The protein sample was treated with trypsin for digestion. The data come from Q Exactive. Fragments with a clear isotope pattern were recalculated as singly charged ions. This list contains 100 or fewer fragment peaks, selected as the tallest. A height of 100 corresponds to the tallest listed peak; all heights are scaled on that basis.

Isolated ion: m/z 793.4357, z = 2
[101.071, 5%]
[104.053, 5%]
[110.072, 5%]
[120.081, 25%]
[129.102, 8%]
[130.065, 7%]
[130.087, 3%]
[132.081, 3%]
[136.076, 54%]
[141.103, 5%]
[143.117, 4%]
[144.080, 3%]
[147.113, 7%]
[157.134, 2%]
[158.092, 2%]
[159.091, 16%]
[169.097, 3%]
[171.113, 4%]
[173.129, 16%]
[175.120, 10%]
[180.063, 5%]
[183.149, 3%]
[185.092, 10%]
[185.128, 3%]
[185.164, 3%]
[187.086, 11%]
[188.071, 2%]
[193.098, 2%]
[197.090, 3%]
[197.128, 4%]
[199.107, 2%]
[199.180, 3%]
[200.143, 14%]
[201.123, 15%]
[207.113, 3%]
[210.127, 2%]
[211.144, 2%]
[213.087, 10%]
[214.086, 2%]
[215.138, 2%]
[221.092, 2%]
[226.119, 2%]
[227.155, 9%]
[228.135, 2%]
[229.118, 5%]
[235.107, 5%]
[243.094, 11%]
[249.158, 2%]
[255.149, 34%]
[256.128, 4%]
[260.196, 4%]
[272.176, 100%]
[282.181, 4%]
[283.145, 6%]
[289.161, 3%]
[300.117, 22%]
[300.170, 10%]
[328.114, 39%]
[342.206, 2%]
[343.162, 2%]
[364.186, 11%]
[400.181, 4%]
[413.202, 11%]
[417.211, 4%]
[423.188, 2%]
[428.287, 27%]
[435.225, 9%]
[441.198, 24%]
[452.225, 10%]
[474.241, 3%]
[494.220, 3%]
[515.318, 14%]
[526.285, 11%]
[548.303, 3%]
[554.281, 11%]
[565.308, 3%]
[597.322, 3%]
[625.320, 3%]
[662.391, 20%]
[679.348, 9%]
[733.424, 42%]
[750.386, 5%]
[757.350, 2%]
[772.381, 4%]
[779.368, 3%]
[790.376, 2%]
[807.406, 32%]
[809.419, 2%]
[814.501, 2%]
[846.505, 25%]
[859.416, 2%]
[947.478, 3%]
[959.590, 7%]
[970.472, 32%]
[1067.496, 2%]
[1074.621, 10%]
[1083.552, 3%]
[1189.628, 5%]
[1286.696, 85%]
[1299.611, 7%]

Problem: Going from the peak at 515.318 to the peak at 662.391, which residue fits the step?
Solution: Delta = 147.073; match: phenylalanine (F) (residue mass 147.068).

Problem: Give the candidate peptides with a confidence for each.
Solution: WIPDDLLAFSPALK
Est. probability: 0.99
Alternatives: none close

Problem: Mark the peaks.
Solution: 120.08 immonium F; 129.10 y(1)-H2O+; 130.09 y(1)-NH3+; 147.11 y(1)+; 159.09 immonium W; 256.13 int(SPA); 260.20 y(2)+; 272.18 a(2)+; 282.18 int(PAL); 300.17 b(2)+; 328.11 int(PDD); 428.29 y(4)+; 441.20 int(IPDD); 515.32 y(5)+; 554.28 int(PDDLL); 625.32 int(PDDLLA); 662.39 y(6)+; 733.42 y(7)+; 846.51 y(8)+; 959.59 y(9)+; 1074.62 y(10)+; 1286.70 y(12)+

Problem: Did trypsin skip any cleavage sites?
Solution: Zero.

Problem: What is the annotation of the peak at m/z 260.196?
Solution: The identity of the m/z 260.196 peak is y(2)+: the last 2 residues (LK), charge 1+.

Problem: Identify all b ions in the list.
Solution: b2.